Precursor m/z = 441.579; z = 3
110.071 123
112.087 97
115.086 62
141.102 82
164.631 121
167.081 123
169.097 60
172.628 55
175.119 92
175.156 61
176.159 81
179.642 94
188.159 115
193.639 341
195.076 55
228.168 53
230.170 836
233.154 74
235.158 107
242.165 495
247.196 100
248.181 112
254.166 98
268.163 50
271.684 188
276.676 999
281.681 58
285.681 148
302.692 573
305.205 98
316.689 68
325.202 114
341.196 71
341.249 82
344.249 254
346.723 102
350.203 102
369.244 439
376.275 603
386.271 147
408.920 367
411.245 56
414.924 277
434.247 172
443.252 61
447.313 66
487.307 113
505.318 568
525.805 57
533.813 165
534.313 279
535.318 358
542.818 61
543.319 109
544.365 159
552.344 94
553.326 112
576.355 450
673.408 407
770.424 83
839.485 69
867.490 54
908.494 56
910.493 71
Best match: [+229.1629]-RPS[+79.9663]PAEK[+229.1629], high
PTMs: a TMT 6/10/11-plex tag on the N-terminus, phosphorylation on S3 and a TMT 6/10/11-plex tag on K7 | Molecular formula: C49[13C]8H98N13[15N]2O18P | Monoisotopic mass: 1321.7161 Da | Explained intensity: 50% | Bonds covered: 6 of 6 | Neutral mass: 1321.715 Da
Marked peaks:
110.071 123 n/a
112.087 97 imm. R-NH3
115.086 62 n/a
141.102 82 int. PA-CO
164.631 121 n/a
167.081 123 n/a
169.097 60 int. PA
172.628 55 n/a
175.119 92 n/a
175.156 61 n/a
176.159 81 n/a
179.642 94 n/a
188.159 115 n/a
193.639 341 b1++
195.076 55 n/a
228.168 53 n/a
230.170 836 cleaved tag
233.154 74 n/a
235.158 107 n/a
242.165 495 b2++
247.196 100 n/a
248.181 112 n/a
254.166 98 n/a
268.163 50 n/a
271.684 188 n/a
276.676 999 b3-H3PO4++
281.681 58 n/a
285.681 148 n/a
302.692 573 n/a
305.205 98 n/a
316.689 68 n/a
325.202 114 b4-H3PO4++
341.196 71 n/a
341.249 82 n/a
344.249 254 n/a
346.723 102 n/a
350.203 102 n/a
369.244 439 n/a
376.275 603 y1
386.271 147 b1
408.920 367 precursor-H3PO4+++
411.245 56 n/a
414.924 277 n/a
434.247 172 n/a
443.252 61 n/a
447.313 66 n/a
487.307 113 y2-H2O
505.318 568 y2
525.805 57 n/a
533.813 165 n/a
534.313 279 n/a
535.318 358 n/a
542.818 61 n/a
543.319 109 n/a
544.365 159 n/a
552.344 94 b3-H3PO4
553.326 112 n/a
576.355 450 y3
673.408 407 y4
770.424 83 n/a
839.485 69 y6-H3PO4
867.490 54 n/a
908.494 56 n/a
910.493 71 n/a

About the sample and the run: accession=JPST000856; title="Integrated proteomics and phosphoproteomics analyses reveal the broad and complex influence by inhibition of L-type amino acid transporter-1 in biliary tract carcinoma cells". Sampled organism(s): Homo sapiens. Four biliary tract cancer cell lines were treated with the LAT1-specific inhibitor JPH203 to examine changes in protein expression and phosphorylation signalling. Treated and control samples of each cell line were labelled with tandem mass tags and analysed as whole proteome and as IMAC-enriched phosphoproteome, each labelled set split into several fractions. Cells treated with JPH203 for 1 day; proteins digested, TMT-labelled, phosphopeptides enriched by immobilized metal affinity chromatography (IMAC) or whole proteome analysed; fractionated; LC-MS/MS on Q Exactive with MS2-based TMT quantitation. Conditions of this sample: strain: KKU-213; material: biliary tract cancer cells; extract: IMAC phosphopeptide enrichment. Digestion: trypsin. The instrument in this experiment was Q Exactive.